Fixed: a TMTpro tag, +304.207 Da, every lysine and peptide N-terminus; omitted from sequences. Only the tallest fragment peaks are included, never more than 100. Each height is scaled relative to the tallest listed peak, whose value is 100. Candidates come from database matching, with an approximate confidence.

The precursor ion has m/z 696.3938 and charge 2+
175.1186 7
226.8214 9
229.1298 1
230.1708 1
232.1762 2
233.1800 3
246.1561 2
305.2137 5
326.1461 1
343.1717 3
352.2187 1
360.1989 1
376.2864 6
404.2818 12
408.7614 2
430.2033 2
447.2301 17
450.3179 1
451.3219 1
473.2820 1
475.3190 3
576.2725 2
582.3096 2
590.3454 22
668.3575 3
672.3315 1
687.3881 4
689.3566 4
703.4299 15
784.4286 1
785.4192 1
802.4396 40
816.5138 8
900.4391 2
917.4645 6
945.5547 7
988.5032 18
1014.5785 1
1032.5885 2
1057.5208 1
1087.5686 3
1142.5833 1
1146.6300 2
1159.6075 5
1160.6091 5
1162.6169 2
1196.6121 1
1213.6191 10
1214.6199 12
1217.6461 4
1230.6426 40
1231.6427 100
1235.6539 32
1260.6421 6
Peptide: VADILESNAR, almost certain
PTMs: only the fixed ones; Molecular formula: C53[13C]7H103N15[15N]2O20; Precursor error: -0.7 ppm; Cleavages seen: 9 of 9; Precursor neutral mass: 1390.773 Da; Order taken from the database: none
Peak annotations:
175.1186  y1
246.1561  y2
360.1989  y3
447.2301  y4
576.2725  y5
689.3566  y6
802.4396  y7
917.4645  y8
988.5032  y9
404.2818  b1
475.3190  b2
590.3454  b3
703.4299  b4
816.5138  b5
945.5547  b6
1032.5885  b7
1146.6300  b8
229.1298  y2-NH3
343.1717  y3-NH3
430.2033  y4-NH3
672.3315  y6-NH3
784.4286  y7-H2O
785.4192  y7-NH3
900.4391  y8-NH3
1014.5785  b7-H2O
376.2864  a1
687.3881  parent-H2O++
305.2137  cleaved tag

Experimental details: The peptides come from proteins digested with trypsin. For these measurements the instrument was Orbitrap Fusion Lumos.